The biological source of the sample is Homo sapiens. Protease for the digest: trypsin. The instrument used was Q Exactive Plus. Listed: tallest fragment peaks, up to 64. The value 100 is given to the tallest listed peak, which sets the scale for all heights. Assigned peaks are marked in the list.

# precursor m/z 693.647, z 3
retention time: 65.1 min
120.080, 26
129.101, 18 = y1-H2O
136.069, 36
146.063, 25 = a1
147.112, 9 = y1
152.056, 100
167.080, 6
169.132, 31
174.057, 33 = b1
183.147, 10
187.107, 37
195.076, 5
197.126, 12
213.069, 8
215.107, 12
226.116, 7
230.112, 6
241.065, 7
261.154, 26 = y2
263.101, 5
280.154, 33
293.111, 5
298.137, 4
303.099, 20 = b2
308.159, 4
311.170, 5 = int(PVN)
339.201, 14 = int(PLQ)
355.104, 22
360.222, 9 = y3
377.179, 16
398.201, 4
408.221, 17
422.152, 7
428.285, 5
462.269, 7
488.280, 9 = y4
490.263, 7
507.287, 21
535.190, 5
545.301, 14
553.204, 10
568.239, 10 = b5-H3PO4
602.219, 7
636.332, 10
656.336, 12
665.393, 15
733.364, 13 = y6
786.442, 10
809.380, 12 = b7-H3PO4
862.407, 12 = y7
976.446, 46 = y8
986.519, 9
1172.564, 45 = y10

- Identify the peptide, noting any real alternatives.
  (ac)-MEVS(ph)PLQPVNENMQVNK 99%